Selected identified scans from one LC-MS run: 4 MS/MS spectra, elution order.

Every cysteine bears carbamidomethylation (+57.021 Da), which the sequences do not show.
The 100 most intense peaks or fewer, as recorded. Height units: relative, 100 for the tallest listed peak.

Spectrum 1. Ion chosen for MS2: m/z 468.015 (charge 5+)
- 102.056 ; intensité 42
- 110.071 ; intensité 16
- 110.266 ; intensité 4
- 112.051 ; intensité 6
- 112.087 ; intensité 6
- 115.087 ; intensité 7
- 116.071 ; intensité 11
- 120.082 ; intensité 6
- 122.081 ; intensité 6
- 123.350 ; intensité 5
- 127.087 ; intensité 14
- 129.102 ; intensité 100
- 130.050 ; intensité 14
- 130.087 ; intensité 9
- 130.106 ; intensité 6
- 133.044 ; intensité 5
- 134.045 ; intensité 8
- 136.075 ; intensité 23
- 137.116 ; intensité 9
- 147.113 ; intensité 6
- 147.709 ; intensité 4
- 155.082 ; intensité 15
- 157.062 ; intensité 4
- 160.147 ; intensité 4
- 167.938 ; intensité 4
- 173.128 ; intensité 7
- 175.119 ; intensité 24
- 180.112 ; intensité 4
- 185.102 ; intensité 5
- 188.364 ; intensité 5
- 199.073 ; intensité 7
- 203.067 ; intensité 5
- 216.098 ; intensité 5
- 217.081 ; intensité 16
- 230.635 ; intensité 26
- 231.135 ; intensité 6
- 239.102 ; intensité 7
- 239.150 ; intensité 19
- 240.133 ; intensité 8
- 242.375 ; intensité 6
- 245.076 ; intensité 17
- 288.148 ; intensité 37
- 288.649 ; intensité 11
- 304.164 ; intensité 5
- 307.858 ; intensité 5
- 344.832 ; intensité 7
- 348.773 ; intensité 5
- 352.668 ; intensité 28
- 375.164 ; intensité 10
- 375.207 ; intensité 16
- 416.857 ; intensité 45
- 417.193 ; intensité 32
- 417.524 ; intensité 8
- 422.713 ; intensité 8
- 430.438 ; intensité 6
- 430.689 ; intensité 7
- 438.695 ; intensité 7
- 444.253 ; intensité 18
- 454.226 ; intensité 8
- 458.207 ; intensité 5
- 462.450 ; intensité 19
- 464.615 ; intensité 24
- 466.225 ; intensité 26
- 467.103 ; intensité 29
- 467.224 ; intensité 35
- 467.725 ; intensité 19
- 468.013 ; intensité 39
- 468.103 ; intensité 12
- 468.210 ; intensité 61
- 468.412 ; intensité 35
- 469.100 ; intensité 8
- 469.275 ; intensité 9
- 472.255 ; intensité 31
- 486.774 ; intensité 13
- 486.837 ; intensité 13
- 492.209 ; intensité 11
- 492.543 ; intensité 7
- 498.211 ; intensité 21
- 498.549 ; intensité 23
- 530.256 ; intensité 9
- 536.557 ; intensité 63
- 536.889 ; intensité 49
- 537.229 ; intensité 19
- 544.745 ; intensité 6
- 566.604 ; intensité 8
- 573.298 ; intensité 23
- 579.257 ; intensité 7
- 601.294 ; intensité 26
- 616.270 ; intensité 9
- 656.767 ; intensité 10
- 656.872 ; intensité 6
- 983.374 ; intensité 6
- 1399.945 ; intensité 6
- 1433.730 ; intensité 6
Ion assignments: 175.119 (y1 +R) | 304.164 (y2 +E) | 230.635 (y3²⁺ +R) | 288.148 (y4²⁺ +D) | 352.668 (y5²⁺ +E) | 438.695 (y7²⁺ +GD) | 344.832 (y8³⁺ +R) | 416.857 (y10³⁺ +SE) | 498.211 (y12³⁺ +ED) | 536.557 (y13³⁺ +D) | 579.257 (y14³⁺ +K) | 472.255 (b4) | 601.294 (b5 +E) | 422.713 (b7²⁺ +KD) | 544.745 (b9²⁺ +ED) | 616.270 (y10-NH3²⁺) | 239.150 (b2-NH3) | 444.253 (a4) | 573.298 (a5) | 464.615 (parent-NH3⁵⁺) | 468.013 (parent⁵⁺) | 102.056 (immonium E) | 112.087 (immonium R-NH3) | 231.135 (y3²⁺ 13C) | 288.649 (y4²⁺ 13C) | 417.193 (y10³⁺ 13C) | 417.524 (y10³⁺ 13C2) | 468.210 (parent⁵⁺ 13C) | 468.412 (parent⁵⁺ 13C2) | 498.549 (y12³⁺ 13C) | 536.889 (y13³⁺ 13C) | 537.229 (y13³⁺ 13C2)
Sequence: VRSEEKDEDSERGDEDRER
Confidence: almost certain, 99%

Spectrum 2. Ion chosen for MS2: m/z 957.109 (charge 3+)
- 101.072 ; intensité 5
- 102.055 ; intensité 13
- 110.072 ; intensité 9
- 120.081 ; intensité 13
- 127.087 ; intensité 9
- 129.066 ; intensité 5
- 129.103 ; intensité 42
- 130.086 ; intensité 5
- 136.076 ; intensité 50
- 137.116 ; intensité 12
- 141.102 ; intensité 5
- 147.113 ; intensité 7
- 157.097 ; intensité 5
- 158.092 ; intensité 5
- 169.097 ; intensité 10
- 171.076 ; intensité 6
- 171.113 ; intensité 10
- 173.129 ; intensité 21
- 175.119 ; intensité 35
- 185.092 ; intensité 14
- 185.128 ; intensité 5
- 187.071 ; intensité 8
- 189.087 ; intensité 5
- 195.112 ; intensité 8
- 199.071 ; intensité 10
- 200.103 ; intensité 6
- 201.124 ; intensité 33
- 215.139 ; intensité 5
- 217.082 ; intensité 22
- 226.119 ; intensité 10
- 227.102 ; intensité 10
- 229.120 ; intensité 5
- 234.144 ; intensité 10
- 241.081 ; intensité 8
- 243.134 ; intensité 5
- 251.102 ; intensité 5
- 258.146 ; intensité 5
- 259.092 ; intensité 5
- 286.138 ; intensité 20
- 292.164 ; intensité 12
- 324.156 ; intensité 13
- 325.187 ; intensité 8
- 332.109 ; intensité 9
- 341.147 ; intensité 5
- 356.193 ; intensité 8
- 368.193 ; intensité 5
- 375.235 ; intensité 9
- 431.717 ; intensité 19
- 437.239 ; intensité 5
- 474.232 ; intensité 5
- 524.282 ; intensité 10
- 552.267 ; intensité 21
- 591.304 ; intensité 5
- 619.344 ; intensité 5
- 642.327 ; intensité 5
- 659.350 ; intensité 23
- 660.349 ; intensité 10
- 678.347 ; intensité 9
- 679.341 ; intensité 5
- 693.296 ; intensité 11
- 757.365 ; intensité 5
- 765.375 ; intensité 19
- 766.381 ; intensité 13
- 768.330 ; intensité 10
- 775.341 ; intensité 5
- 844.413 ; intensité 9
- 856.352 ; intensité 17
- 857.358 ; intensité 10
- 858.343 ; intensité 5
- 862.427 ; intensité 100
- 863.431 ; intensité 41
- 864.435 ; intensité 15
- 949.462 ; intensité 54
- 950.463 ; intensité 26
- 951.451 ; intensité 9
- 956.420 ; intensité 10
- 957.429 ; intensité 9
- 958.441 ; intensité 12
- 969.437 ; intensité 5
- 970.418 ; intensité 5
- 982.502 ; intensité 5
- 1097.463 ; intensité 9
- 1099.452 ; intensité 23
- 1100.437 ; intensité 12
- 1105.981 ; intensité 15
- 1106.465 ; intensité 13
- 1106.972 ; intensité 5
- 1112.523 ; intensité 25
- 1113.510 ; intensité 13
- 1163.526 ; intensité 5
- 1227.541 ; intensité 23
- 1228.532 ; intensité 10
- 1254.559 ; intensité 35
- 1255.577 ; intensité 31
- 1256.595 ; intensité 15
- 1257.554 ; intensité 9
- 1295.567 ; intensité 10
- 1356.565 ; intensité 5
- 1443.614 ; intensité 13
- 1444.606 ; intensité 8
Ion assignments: 175.119 (y1 +R) | 375.235 (y3 +TV) | 591.304 (y5 +SE) | 678.347 (y6 +S) | 765.375 (y7 +S) | 862.427 (y8 +P) | 431.717 (y8²⁺) | 949.462 (y9 +S) | 1112.523 (y10 +Y) | 1227.541 (y11 +D) | 1356.565 (y12 +E) | 1443.614 (y13 +S) | 1105.981 (y20²⁺) | 292.164 (b2 +YK) | 659.350 (b6) | 982.502 (b9 +PPE) | 757.365 (b14²⁺) | 158.092 (y1-NH3) | 844.413 (y8-H2O) | 1097.463 (y20-NH3²⁺) | 474.232 (b4-NH3) | 642.327 (b6-NH3) | 324.156 (int PPE) | 332.109 (int N(+0.98)SE) | 368.193 (int AQPA) | 437.239 (int PPEL) | 552.267 (int PPELN(+0.98)) | 101.072 (immonium Q) | 102.055 (immonium E) | 136.076 (immonium Y) | 660.349 (b6 13C) | 766.381 (y7 13C) | 863.431 (y8 13C) | 864.435 (y8 13C2) | 950.463 (y9 13C) | 1444.606 (y13 13C)
Sequence: YKAQPAPPELN(+0.98)SESEDYSPSSSETVR
Confidence: almost certain, 99%

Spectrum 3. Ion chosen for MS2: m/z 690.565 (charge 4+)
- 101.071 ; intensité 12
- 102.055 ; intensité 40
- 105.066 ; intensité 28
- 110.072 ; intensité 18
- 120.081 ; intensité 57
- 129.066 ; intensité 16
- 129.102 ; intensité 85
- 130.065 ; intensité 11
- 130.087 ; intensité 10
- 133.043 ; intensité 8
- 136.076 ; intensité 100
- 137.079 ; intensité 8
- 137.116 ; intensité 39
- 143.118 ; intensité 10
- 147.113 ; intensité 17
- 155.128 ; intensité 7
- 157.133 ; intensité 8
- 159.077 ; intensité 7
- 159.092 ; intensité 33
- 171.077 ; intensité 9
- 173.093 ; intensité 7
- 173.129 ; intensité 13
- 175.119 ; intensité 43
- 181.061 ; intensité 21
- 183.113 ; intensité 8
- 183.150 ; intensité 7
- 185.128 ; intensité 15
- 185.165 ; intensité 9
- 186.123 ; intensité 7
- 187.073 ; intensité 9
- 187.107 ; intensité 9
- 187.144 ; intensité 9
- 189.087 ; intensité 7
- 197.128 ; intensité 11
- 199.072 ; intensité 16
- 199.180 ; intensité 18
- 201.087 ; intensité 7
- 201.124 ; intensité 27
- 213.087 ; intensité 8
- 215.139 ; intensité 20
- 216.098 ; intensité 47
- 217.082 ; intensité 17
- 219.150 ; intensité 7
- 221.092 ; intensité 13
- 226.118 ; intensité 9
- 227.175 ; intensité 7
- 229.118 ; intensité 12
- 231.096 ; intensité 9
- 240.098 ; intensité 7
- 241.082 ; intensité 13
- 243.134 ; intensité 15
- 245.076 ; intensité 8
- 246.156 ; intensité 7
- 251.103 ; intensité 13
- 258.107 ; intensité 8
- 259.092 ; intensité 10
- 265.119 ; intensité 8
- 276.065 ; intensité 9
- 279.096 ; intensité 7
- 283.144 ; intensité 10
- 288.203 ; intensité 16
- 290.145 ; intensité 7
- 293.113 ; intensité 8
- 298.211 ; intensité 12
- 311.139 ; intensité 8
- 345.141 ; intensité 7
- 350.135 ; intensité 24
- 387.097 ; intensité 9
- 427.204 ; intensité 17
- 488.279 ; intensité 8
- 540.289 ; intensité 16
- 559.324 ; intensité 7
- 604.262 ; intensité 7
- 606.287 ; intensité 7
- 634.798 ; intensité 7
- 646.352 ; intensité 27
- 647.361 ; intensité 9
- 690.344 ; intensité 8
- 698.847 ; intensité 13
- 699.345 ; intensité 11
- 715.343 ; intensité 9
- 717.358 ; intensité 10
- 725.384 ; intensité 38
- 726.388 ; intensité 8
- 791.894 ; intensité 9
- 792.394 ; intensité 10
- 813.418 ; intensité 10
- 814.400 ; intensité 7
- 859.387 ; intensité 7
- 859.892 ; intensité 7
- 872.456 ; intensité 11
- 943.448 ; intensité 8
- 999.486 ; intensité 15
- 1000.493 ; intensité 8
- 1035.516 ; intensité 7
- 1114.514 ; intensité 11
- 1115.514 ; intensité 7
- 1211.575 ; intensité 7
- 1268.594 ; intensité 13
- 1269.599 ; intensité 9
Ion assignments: 175.119 (y1 +R) | 290.145 (y2 +D) | 427.204 (y3 +H) | 540.289 (y4 +I) | 813.418 (y7 +SSV) | 999.486 (y9 +GE) | 1114.514 (y10 +N(+0.98)) | 1211.575 (y11 +P) | 606.287 (y11²⁺) | 1268.594 (y12 +G) | 634.798 (y12²⁺) | 698.847 (y13²⁺ +K) | 791.894 (y15²⁺ +SV) | 216.098 (b2 +SQ) | 345.141 (b3 +E) | 199.072 (b2-NH3) | 101.071 (immonium Q) | 102.055 (immonium E) | 110.072 (immonium H) | 133.043 (immonium C(cam)) | 159.092 (immonium W) | 699.345 (y13²⁺ 13C) | 792.394 (y15²⁺ 13C) | 1000.493 (y9 13C) | 1115.514 (y10 13C) | 1269.599 (y12 13C)
Sequence: SQECDWEEISVKGPN(+0.98)GESSVIHDR
Confidence: almost certain, 99%

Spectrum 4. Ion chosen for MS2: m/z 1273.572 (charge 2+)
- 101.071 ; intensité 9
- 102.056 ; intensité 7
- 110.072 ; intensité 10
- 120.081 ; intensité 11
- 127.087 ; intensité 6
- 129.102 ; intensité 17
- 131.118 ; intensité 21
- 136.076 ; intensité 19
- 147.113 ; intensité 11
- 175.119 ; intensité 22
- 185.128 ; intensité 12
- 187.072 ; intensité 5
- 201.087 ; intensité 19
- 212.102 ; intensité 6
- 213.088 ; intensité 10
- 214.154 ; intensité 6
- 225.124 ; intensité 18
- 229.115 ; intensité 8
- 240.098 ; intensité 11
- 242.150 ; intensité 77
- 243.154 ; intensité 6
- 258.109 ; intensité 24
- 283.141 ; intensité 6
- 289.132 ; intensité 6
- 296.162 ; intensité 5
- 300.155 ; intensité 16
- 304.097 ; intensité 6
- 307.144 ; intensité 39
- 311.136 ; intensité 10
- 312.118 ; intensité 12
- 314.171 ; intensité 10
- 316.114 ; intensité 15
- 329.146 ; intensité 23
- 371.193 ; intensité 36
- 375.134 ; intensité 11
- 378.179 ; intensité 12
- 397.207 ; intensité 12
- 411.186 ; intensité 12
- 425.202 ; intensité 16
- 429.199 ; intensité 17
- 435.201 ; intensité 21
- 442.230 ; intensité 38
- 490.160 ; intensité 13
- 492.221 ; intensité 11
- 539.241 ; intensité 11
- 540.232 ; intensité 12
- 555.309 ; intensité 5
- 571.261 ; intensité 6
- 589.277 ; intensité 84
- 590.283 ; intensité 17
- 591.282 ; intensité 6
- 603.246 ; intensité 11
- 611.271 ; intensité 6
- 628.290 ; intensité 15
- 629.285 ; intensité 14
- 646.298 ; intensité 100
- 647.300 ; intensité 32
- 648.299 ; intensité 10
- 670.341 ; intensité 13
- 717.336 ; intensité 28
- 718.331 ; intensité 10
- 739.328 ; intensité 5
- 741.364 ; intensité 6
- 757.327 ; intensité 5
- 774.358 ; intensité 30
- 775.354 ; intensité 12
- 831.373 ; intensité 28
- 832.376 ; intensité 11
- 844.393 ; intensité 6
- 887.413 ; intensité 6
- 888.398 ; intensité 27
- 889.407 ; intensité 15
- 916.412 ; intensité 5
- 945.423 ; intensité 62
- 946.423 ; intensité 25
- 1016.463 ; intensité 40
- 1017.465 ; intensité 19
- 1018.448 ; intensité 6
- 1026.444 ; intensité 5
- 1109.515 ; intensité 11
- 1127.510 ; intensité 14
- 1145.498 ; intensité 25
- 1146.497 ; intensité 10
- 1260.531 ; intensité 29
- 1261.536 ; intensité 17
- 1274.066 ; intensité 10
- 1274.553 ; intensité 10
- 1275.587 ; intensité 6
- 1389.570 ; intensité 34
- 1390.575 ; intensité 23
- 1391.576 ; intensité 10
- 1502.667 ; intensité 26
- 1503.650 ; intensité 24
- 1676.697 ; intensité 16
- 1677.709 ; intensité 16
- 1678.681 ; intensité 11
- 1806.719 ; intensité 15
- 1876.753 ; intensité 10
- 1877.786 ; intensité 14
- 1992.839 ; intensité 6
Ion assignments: 147.113 (y1 +K) | 307.144 (y2 +C) | 378.179 (y3 +A) | 435.201 (y4 +G) | 492.221 (y5 +G) | 589.277 (y6 +P) | 646.298 (y7 +G) | 717.336 (y8 +A) | 774.358 (y9 +G) | 831.373 (y10 +G) | 888.398 (y11 +G) | 945.423 (y12 +G) | 1016.463 (y13 +A) | 1145.498 (y14 +E) | 1260.531 (y15 +D) | 1389.570 (y16 +E) | 1502.667 (y17 +L) | 289.132 (y2-H2O) | 757.327 (y9-NH3) | 129.102 (a1) | 185.128 (int AL) | 187.072 (int DA) | 201.087 (int EA) | 212.102 (int GPG) | 240.098 (int QE-H2O) | 258.109 (int QE) | 283.141 (int GAGP) | 296.162 (int EAL-H2O) | 300.155 (int ALD) | 311.136 (int QEA-H2O) | 314.171 (int EAL) | 316.114 (int DAE) | 329.146 (int QEA) | 371.193 (int ALDA) | 429.199 (int EALD) | 442.230 (int QEAL) | 101.071 (immonium Q) | 102.056 (immonium E) | 590.283 (y6 13C) | 591.282 (y6 13C2) | 647.300 (y7 13C) | 648.299 (y7 13C2) | 775.354 (y9 13C) | 832.376 (y10 13C) | 889.407 (y11 13C) | 946.423 (y12 13C) | 1017.465 (y13 13C) | 1146.497 (y14 13C) | 1261.536 (y15 13C) | 1390.575 (y16 13C) | 1391.576 (y16 13C2)
Sequence: (+43.01)-LQEALDAEMLEDEAGGGGAGPGGACK
Confidence: almost certain, 99%

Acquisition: Biological source: Homo sapiens. Sample conditions: material: breast tumour tissue (FFPE) spiked with super-SILAC mix. Enzyme: trypsin. The peptide ions were fragmented by HCD.